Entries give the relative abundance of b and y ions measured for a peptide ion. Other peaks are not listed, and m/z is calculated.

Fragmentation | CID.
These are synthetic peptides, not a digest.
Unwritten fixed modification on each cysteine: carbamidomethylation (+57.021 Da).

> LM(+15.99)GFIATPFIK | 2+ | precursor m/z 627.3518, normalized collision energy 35
260.197 (2) y2
261.127 (14) b2
318.148 (6) b3
395.247 (1) y7²⁺
407.265 (1) y3
465.217 (21) b4
468.781 (1) y8²⁺
497.292 (1) y9²⁺
504.318 (33) y4
570.810 (13) y10²⁺
578.301 (23) b5
605.366 (29) y5
649.338 (8) b6
676.403 (64) y6
750.385 (9) b7
789.487 (56) y7
847.438 (1) b8
936.555 (9) y8
993.577 (100) y9
994.507 (33) b9
1107.591 (6) b10
1140.612 (1) y10

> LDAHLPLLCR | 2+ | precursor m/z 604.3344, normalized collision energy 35
175.119 (1) y1
229.118 (1) b2
300.155 (1) b3
324.179 (1) b6²⁺
329.689 (1) y5²⁺
335.150 (2) y2
380.721 (1) b7²⁺
386.231 (1) y6²⁺
437.214 (14) b4
437.263 (14) b8²⁺
448.234 (2) y3
454.760 (11) y7²⁺
490.279 (41) y8²⁺
517.279 (1) b9²⁺
547.792 (4) y9²⁺
550.298 (42) b5
561.318 (2) y4
647.351 (1) b6
658.370 (100) y5
760.435 (2) b7
771.455 (28) y6
873.519 (2) b8
908.513 (3) y7
979.551 (1) y8
1033.550 (1) b9
1094.578 (1) y9

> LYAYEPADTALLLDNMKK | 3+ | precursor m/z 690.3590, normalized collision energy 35
260.649 (1) y4²⁺
275.208 (1) y2
277.155 (9) b2
318.163 (1) y5²⁺
348.192 (5) b3
406.248 (1) y3
431.247 (1) y7²⁺
511.255 (2) b4
520.291 (1) y4
523.307 (1) y9²⁺
631.345 (1) y11²⁺
635.318 (2) y5
640.298 (4) b5
715.390 (9) y13²⁺
748.402 (1) y6
779.911 (8) y14²⁺
861.443 (30) y15²⁺
861.486 (30) y7
896.961 (100) y16²⁺
923.415 (1) b8
974.570 (1) y8
978.493 (6) y17²⁺
1024.462 (1) b9
1045.607 (1) y9
1095.499 (1) b10
1146.655 (1) y10
1208.583 (1) b11
1429.772 (1) y13

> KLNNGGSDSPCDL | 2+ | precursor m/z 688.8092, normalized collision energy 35
242.186 (1) b2
247.129 (5) y2
336.177 (1) b7²⁺
356.229 (3) b3
407.159 (4) y3
437.207 (1) b9²⁺
470.272 (4) b4
485.733 (2) b10²⁺
504.212 (83) y4
527.294 (3) b5
565.748 (10) b11²⁺
584.315 (6) b6
591.244 (23) y5
623.262 (86) b12²⁺
671.347 (39) b7
706.271 (2) y6
786.374 (27) b8
793.303 (5) y7
850.325 (4) y8
873.406 (100) b9
907.346 (7) y9
970.459 (4) b10
1021.389 (6) y10
1130.490 (18) b11
1135.432 (4) y11
1245.516 (2) b12
1248.516 (1) y12

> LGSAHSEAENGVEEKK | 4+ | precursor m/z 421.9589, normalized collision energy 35
138.108 (1) y2²⁺
147.113 (1) y1
171.113 (2) b2
202.629 (1) y3²⁺
211.459 (1) y5³⁺
230.466 (1) y6³⁺
233.624 (1) b5²⁺
258.145 (2) b3
267.150 (1) y4²⁺
268.480 (1) y7³⁺
275.208 (2) y2
277.140 (1) b6²⁺
311.494 (1) y8³⁺
316.684 (1) y5²⁺
329.182 (1) b4
335.173 (1) y9³⁺
341.661 (1) b7²⁺
345.195 (3) y6²⁺
378.188 (1) y10³⁺
402.217 (6) y7²⁺
404.250 (13) y3
407.198 (4) y11³⁺
441.701 (1) b9²⁺
452.885 (3) y12³⁺
466.241 (1) b5
476.564 (2) y13³⁺
498.723 (1) b10²⁺
505.574 (34) y14³⁺
513.574 (2) b15³⁺
524.581 (100) y15³⁺
527.233 (5) b11²⁺
533.293 (9) y4
553.273 (1) b6
566.778 (3) y10²⁺
576.768 (2) b12²⁺
610.294 (4) y11²⁺
632.361 (1) y5
641.289 (1) b13²⁺
678.823 (1) y12²⁺
682.315 (1) b7
689.383 (1) y6
705.810 (2) b14²⁺
714.342 (1) y13²⁺
753.353 (1) b8
786.368 (1) y15²⁺
803.426 (1) y7
882.395 (1) b9
932.468 (1) y8
1053.460 (1) b11
1152.528 (1) b12

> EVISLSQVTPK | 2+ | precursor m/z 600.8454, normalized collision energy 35
229.118 (13) b2
244.166 (44) y2
330.190 (1) y6²⁺
342.202 (9) b3
345.213 (91) y3
386.732 (1) y7²⁺
429.234 (5) b4
430.248 (4) y8²⁺
444.282 (12) y4
486.790 (33) y9²⁺
536.324 (1) y10²⁺
542.318 (10) b5
572.340 (21) y5
629.350 (4) b6
659.372 (100) y6
757.409 (4) b7
772.456 (23) y7
856.477 (37) b8
859.488 (66) y8
957.525 (29) b9
972.572 (31) y9
1054.578 (1) b10
1071.641 (1) y10

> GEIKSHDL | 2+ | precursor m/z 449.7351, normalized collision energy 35
132.102 (1) y1
187.071 (7) b2
247.129 (10) y2
300.155 (4) b3
300.161 (4) y5²⁺
326.674 (6) b6²⁺
356.703 (72) y6²⁺
384.188 (100) y3
421.224 (3) y7²⁺
471.220 (15) y4
515.282 (1) b5
599.315 (20) y5
652.341 (13) b6
712.399 (12) y6
767.368 (3) b7

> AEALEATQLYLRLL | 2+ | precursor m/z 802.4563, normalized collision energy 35
245.186 (1) y2
272.124 (1) b3
385.208 (1) b4
401.287 (8) y3
459.792 (1) y7²⁺
510.316 (1) y8²⁺
514.251 (7) b5
514.371 (7) y4
585.288 (1) b6
610.356 (1) y10²⁺
677.434 (6) y5
680.367 (100) b12²⁺
686.336 (1) b7
702.417 (1) y12²⁺
736.909 (18) b13²⁺
790.519 (3) y6
814.394 (1) b8
918.577 (1) y7
927.478 (5) b9
1019.625 (2) y8
1090.542 (7) b10
1090.662 (7) y9
1203.626 (6) b11
1219.704 (1) y10
1332.789 (1) y11
1359.727 (6) b12
1403.826 (1) y12
1472.811 (1) b13

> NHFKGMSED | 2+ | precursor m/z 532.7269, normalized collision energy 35
252.109 (46) b2
263.087 (4) y2
264.140 (1) b4²⁺
292.651 (1) b5²⁺
350.119 (8) y3
358.171 (2) b6²⁺
399.178 (13) b3
401.687 (3) b7²⁺
407.176 (1) y7²⁺
466.208 (46) b8²⁺
475.705 (59) y8²⁺
481.160 (8) y4
527.273 (1) b4
538.181 (1) y5
584.294 (1) b5
666.276 (18) y6
715.334 (19) b6
802.366 (8) b7
813.345 (100) y7
931.409 (4) b8
950.404 (1) y8

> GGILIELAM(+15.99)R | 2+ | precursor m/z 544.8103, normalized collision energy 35
175.119 (4) y1
228.134 (16) b3
318.163 (1) y5²⁺
322.154 (22) y2
341.218 (30) b4
374.705 (1) y6²⁺
393.191 (39) y3
431.247 (13) y7²⁺
454.302 (47) b5
487.789 (8) y8²⁺
506.276 (30) y4
516.299 (3) y9²⁺
583.345 (20) b6
635.318 (100) y5
696.429 (30) b7
748.402 (66) y6
767.466 (23) b8
861.486 (19) y7
914.502 (14) b9
974.570 (1) y8

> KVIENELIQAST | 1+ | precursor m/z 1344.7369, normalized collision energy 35
406.193 (2) y4
470.297 (12) b4
519.277 (1) y5
584.340 (8) b5
632.361 (1) y6
713.383 (29) b6
761.404 (1) y7
826.467 (38) b7
875.447 (4) y8
939.551 (100) b8
1004.490 (2) y9
1067.609 (53) b9
1117.573 (2) y10
1138.647 (57) b10
1216.642 (1) y11
1225.679 (27) b11

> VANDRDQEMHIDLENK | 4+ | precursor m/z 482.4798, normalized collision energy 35
147.113 (1) y1
171.113 (3) b2
252.145 (1) y4²⁺
261.156 (2) y2
278.646 (1) b5²⁺
285.156 (1) b3
290.156 (1) y7³⁺
336.159 (1) b6²⁺
366.200 (1) y6²⁺
390.198 (1) y3
400.183 (1) b4
400.188 (1) b7²⁺
419.536 (1) y10³⁺
434.730 (1) y7²⁺
437.203 (1) b11³⁺
457.878 (1) y11³⁺
464.710 (2) b8²⁺
500.250 (4) y8²⁺
503.282 (1) y4
509.912 (1) y12³⁺
513.240 (1) b13³⁺
530.230 (1) b9²⁺
556.255 (2) b14³⁺
556.284 (2) b5
564.771 (1) y9²⁺
586.269 (100) y14³⁺
594.269 (1) b15³⁺
598.759 (1) b10²⁺
609.948 (71) y15³⁺
618.309 (2) y5
628.801 (2) y10²⁺
655.301 (1) b11²⁺
671.311 (1) b6
686.314 (1) y11²⁺
712.815 (1) b12²⁺
731.393 (1) y6
764.365 (1) y12²⁺
769.357 (2) b13²⁺
799.369 (1) b7
833.878 (1) b14²⁺
868.452 (1) y7
928.412 (1) b8
999.493 (1) y8
1059.452 (1) b9

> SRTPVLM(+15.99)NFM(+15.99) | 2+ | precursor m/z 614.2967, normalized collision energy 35
244.140 (15) b2
271.158 (1) b5²⁺
313.122 (27) y2
345.188 (32) b3
401.218 (1) b7²⁺
427.165 (39) y3
442.241 (1) b4
458.239 (2) b8²⁺
531.774 (36) b9²⁺
541.309 (100) b5
574.200 (82) y4
654.393 (80) b6
687.284 (83) y5
786.352 (2) y6
801.429 (64) b7
883.405 (35) y7
915.472 (31) b8
984.453 (23) y8
1062.540 (64) b9
1140.554 (1) y9